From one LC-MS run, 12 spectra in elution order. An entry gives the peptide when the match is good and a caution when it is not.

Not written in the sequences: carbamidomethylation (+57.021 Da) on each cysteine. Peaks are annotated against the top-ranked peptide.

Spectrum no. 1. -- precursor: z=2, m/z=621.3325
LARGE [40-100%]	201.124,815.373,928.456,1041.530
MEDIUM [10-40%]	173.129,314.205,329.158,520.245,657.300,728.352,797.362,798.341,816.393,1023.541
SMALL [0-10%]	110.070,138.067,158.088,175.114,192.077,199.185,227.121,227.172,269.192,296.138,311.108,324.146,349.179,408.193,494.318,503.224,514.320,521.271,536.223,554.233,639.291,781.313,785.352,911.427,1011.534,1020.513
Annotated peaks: 815.373 = y8; 928.456 = y9; 201.124 = b2; 1041.530 = y10; 657.300 = y6; 173.129 = a2; 520.245 = y5; 314.205 = b3; 329.158 = y6++; 728.352 = y7; 797.362 = y8-H2O; 798.341 = y8-NH3; 1023.541 = y10-H2O; 911.427 = y9-NH3; 639.291 = y6-H2O; 349.179 = y3; 408.193 = y8++; 503.224 = y5-NH3; 521.271 = y10++; 110.070 = immonium H; 514.320 = b5
Candidate sequences:
- TVLISAHGNSSR, probability 99%
PTMs: none
From protein: Bisphosphoglycerate mutase (BPGM, P07952)

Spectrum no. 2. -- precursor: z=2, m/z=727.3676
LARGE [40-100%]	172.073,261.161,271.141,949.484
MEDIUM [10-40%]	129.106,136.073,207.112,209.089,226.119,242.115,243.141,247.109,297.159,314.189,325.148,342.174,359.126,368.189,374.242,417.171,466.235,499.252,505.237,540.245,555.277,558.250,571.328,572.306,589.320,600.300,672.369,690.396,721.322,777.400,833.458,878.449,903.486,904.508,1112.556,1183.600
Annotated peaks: 949.484 = y10; 271.141 = b3; 172.073 = b2; 261.161 = y2; 243.141 = a3; 1112.556 = y11; 342.174 = b4; 589.320 = y6; 1183.600 = y12; 325.148 = b4-NH3; 878.449 = y9; 777.400 = y8; 505.237 = b5; 571.328 = y6-H2O; 572.306 = y6-NH3; 136.073 = immonium Y; 374.242 = y3; 672.369 = y7-H2O
Candidate sequences:
- GNVAYATSTGGTINK, probability 99%
PTMs: none
From protein: Isoaspartyl peptidase/L-asparaginase (ASRGL1, A0A5F9CH61)

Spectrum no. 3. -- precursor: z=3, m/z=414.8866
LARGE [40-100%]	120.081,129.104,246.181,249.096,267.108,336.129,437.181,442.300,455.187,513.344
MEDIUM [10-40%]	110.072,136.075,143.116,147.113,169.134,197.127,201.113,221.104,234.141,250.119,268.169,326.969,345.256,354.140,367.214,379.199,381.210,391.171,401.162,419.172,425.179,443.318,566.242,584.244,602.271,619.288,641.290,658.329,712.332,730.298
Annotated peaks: 120.081 = immonium F; 442.300 = y4; 267.108 = b2; 249.096 = b2-H2O; 246.181 = y2; 513.344 = y5; 336.129 = b3-H2O; 437.181 = b4-H2O; 455.187 = b4; 197.127 = PV internal; 169.134 = PV-CO internal; 147.113 = y1; 354.140 = b3; 584.244 = b5-H2O; 110.072 = immonium H
Candidate sequences:
- EHSTFQAPVVK, probability 99%
PTMs: none
From protein: Translocating chain-associated membrane protein (TRAM1, A0A5F9CNS7)

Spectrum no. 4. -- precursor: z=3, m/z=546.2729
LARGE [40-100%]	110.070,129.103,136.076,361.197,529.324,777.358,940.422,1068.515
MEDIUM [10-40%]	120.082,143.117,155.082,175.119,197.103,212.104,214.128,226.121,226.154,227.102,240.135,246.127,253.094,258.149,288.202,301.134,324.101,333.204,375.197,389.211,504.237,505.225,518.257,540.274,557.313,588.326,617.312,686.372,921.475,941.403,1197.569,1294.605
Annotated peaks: 940.422 = y7; 136.076 = immonium Y; 777.358 = y6; 1068.515 = y8; 212.104 = b3-H2O; 1294.605 = y10; 175.119 = y1; 375.197 = y3; 155.082 = b2-H2O; 504.237 = y4; 540.274 = parent-H2O+++; 1197.569 = y9
Candidate sequences:
- ATGLPEKYCIEAER, probability 99%
PTMs: only the fixed ones
From protein: Cilia- and flagella-associated protein 45 (CFAP45, G1SHC7)

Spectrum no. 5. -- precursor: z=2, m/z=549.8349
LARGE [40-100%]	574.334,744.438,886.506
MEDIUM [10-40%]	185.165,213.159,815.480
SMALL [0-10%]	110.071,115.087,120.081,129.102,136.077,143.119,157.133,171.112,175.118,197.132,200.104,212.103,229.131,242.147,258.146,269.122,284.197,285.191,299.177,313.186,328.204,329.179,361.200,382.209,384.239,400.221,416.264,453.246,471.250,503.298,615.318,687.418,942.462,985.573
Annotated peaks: 886.506 = y10; 744.438 = y8; 574.334 = y6; 815.480 = y9; 185.165 = a2; 213.159 = b2; 284.197 = b3; 503.298 = y5; 687.418 = y7; 143.119 = VA-CO internal; 313.186 = AAGI internal; 175.118 = y1; 200.104 = AAG internal; 229.131 = y2-NH3; 985.573 = y11; 416.264 = y4; 171.112 = VA internal; 328.204 = y3-NH3; 258.146 = SAV internal
Candidate sequences:
- LVAAGIASAVAR, probability 99%
PTMs: none
From protein: Mitochondrial adenyl nucleotide antiporter SLC25A24 (LOC100344835, A0A5F9DSK9)

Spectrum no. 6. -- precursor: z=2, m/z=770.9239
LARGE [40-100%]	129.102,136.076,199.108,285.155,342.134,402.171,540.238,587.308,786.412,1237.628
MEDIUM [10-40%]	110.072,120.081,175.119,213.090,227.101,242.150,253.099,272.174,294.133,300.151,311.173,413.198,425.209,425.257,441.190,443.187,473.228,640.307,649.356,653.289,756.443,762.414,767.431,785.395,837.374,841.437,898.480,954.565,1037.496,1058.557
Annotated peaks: 129.102 = y1-H2O; 587.308 = y5; 785.395 = y7; 473.228 = y4-NH3; 898.480 = y8; 756.443 = b6; 762.414 = parent-NH3++
Candidate sequences:
- KLLQCLPTPEDVK, probability 90%
PTMs: only the fixed ones
From protein: Zona pellucida sperm-binding protein 3 receptor (G1TPZ5)

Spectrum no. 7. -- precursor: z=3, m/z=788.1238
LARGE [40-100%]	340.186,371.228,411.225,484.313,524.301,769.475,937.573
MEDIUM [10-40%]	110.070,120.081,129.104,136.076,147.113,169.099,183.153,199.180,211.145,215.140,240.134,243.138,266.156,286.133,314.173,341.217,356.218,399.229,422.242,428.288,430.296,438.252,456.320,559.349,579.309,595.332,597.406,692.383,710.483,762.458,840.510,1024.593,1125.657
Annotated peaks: 411.225 = APIE internal; 937.573 = y9; 769.475 = y7; 340.186 = PIE internal; 371.228 = b3; 484.313 = b4; 1024.593 = y10; 356.218 = EIL internal; 597.406 = b5; 559.349 = y5; 710.483 = b6; 840.510 = y8; 147.113 = y1; 430.296 = y4; 314.173 = IEA internal; 1125.657 = b11; 456.320 = a4
Candidate sequences:
- IKEILITAGGENVSPAPIEALVK, probability 99%
PTMs: none
From protein: Long-chain-fatty-acid--CoA ligase ACSBG2 (ACSBG2, G1SYQ7)

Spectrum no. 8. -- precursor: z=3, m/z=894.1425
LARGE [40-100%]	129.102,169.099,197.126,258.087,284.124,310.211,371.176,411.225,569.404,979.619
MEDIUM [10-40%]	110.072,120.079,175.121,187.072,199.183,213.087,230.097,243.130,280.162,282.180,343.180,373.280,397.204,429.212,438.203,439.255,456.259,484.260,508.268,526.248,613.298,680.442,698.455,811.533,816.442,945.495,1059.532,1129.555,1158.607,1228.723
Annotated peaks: 569.404 = y5; 411.225 = PALE internal; 979.619 = y9; 371.176 = PCL internal; 310.211 = PVL internal; 129.102 = y1-H2O; 284.124 = DPA internal; 1059.532 = b9; 120.079 = immonium F; 282.180 = PAL internal; 439.255 = LEPV internal; 343.180 = b6-H2O++; 1158.607 = b10; 816.442 = b7; 811.533 = y7; 373.280 = y3; 945.495 = b8; 680.442 = y6-H2O; 484.260 = PCLL internal; 698.455 = y6
Candidate sequences:
- FGKPCLLENVGEELDPALEPVLLK, probability 90%
PTMs: only the fixed ones
From protein: Dynein axonemal heavy chain 1 (DNAH1, G1SU35)

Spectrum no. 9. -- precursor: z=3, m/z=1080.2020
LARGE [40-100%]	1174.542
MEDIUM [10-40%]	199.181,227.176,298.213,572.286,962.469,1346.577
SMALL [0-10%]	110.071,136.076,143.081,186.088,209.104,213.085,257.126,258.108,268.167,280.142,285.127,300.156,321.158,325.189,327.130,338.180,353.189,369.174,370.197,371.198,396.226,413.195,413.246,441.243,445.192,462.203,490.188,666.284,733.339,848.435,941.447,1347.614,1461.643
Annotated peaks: 1174.542 = y9; 962.469 = y7; 227.176 = b2; 199.181 = a2; 298.213 = b3; 1346.577 = y11; 572.286 = y4; 1461.643 = y12; 327.130 = PDN internal; 257.126 = AGQ internal; 110.071 = immonium H; 136.076 = immonium Y; 338.180 = y2; 258.108 = ADA internal; 300.156 = LAD internal; 321.158 = y2-NH3; 186.088 = GQ internal; 143.081 = AA internal; 213.085 = DP internal; 209.104 = HA internal; 280.142 = HAA internal; 848.435 = y6; 413.195 = QFH internal
Candidate sequences:
- LLAAGQLADALSQFHAAVDGDPDNYIAYYR, probability 90%
PTMs: none
From protein: DnaJ homolog subfamily C member 3 (DNAJC3, G1TE27)

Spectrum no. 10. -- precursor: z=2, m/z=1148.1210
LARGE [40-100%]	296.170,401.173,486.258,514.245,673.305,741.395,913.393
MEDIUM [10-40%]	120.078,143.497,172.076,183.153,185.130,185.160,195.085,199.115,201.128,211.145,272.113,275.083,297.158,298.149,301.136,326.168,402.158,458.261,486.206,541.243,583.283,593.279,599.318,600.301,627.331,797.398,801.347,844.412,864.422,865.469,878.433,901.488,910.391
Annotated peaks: 486.258 = a5; 514.245 = b5; 627.331 = b6; 211.145 = b2
Candidate sequences:
- LPTSDLNPILGVGNCILNVASK, probability 60%

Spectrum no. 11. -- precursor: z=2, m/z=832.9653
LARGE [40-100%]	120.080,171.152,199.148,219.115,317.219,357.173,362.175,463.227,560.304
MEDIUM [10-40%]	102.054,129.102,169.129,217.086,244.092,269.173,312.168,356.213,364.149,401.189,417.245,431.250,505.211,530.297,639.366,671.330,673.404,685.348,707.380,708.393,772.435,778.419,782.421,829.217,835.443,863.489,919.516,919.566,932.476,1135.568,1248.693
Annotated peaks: 120.080 = immonium F; 560.304 = y5; 317.219 = y3; 171.152 = a2; 199.148 = b2; 102.054 = immonium E; 919.516 = y8; 364.149 = TDF internal; 129.102 = y1-H2O; 417.245 = b4; 1248.693 = y11
Candidate sequences:
- VVFALTDFVIENLGK, probability 90%
PTMs: none
From protein: Dynein axonemal heavy chain 6 (DNAH6, G1SYH9)

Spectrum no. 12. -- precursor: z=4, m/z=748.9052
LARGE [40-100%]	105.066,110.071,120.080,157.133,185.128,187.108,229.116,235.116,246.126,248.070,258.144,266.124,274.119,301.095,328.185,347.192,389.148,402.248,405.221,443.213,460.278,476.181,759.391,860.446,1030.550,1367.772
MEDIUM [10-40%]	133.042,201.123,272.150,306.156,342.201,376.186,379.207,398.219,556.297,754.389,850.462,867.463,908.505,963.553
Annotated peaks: 389.148 = CLD internal; 120.080 = immonium F; 110.071 = immonium H; 460.278 = y4; 258.144 = y2-H2O; 157.133 = a2; 328.185 = LDV internal; 476.181 = SCLD internal; 1367.772 = y13; 347.192 = y3; 185.128 = b2; 405.221 = PHAV internal; 443.213 = DVLD internal; 379.207 = LHQ internal; 850.462 = y8; 398.219 = FLH internal; 376.186 = DLF internal; 342.201 = LDL internal; 963.553 = y9; 306.156 = PHA internal; 133.042 = immonium C(cam)
Candidate sequences:
- IASCLDVLDLFLHQPHAVLGSFVLAEK, probability 60%

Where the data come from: The sample analysed here came from Oryctolagus cuniculus cuniculus. The study asks whether 18 generations of selection for daily growth in a paternal rabbit line changed seminal traits, seminal plasma and sperm proteome, and fertility, comparing two groups re-derived from vitrified embryos. This dataset is the spectral library for spermatozoon membrane proteins, built from a pool of all membrane samples. Conditions of this sample: strain: paternal line R; material: spermatozoa. Digested with trypsin. Instrument = TripleTOF 5600.